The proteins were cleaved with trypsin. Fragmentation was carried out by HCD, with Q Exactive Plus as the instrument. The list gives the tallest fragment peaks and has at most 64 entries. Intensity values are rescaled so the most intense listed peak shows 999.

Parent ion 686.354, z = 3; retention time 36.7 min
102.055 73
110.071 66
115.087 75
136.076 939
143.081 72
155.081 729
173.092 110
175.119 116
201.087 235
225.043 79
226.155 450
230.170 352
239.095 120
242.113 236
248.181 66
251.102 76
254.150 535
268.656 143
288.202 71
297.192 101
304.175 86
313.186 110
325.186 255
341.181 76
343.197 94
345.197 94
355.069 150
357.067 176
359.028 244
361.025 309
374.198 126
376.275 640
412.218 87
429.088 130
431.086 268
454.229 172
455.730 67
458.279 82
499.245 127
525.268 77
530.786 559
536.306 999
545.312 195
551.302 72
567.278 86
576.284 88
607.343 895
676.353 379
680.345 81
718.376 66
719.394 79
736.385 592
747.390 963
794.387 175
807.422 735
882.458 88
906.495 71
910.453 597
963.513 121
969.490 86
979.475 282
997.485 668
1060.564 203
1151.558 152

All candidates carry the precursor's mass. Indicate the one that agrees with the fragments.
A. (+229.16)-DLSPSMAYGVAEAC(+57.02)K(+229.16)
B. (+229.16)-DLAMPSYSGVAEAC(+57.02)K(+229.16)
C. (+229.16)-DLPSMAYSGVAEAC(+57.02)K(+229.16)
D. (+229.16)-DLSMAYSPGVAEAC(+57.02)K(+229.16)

Option: D; peptide: (+229.16)-DLSMAYSPGVAEAC(+57.02)K(+229.16). The b and y ion matches total 13 for A, 12 for B, 12 for C and 19 for D.

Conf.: 0.99
Peak assignments: y2 (536.306), b5 (747.390), Y immonium (136.076), y3 (607.343), y5 (807.422), internal PG (155.081), b7 (997.485), y1 (376.275), b6 (910.453), y4 (736.385), y8^2 (530.786), internal PGV (254.150), b4 (676.353), tag ion (230.170), b7-H2O (979.475), internal PGVA (325.186), internal SPG (242.113), internal AE (201.087), y8 (1060.564), b3 (545.312), internal PGVAE (454.229), b9 (1151.558), y2^2 (268.656), y7 (963.513), internal AE-CO (173.092), b1 (345.197), a6 (882.458), y3^2 (304.175), a7 (969.490), b2 (458.279), precursor-H2O^3 (680.345), a5 (719.394), internal PGVAEA (525.268), internal YS (251.102), internal SPGV (341.181), E immonium (102.055), y6 (906.495), y4-H2O (718.376)